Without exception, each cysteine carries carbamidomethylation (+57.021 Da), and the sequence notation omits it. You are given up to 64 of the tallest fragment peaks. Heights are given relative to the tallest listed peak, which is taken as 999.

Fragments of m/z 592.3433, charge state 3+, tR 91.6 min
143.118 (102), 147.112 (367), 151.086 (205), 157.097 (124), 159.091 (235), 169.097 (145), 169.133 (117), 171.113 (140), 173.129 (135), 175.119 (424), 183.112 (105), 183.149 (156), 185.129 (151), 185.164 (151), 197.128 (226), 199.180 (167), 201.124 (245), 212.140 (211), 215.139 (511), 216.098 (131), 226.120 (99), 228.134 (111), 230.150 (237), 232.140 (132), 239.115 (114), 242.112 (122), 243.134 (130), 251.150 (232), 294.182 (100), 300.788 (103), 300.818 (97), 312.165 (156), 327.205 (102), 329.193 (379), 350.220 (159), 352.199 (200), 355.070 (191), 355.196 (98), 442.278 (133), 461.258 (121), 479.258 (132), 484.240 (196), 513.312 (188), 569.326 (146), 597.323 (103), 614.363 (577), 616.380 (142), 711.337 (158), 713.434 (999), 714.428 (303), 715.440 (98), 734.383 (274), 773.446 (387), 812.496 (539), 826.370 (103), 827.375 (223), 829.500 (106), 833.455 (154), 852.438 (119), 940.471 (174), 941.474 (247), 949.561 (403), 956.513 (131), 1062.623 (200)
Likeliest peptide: KTPSGLELHVVTALPGR (99%)
PTMs: none | Formula: C79H135N23O23 | Theoretical neutral mass: 1774.0101 Da | Precursor error: -1.2 ppm | Share of listed intensity explained: 45% | Bond coverage: 12 of 16 | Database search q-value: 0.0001 | Taxon: Rattus norvegicus | Measured neutral mass: 1774.008 Da | Stretches of unproven order: K1-T2, S4-E7
Fragment ions: 175.119 y1, 232.140 y2, 329.193 y3, 442.278 y4, 513.312 y5, 614.363 y6, 713.434 y7, 812.496 y8, 949.561 y9, 1062.623 y10, 773.446 y15(2+), 230.150 b2, 327.205 b3, 312.165 y3-NH3, 212.140 b2-H2O, 242.112 internal PSG, 350.220 internal LHV, 355.196 internal PSGL, 479.258 internal ELHV, 484.240 internal PSGLE, 597.323 internal PSGLEL

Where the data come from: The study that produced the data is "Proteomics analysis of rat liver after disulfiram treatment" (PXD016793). Sample: Rattus norvegicus. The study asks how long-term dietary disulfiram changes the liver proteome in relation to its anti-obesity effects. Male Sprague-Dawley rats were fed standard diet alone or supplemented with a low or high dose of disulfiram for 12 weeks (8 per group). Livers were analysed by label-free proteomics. The sample: strain: Sprague-Dawley; material: liver; treatment: disulfiram; dose: 100 mg/kg body weight; medium: standard diet; time: 12 weeks. Proteolysis: trypsin. MS instrument: Q Exactive | fragmentation: HCD.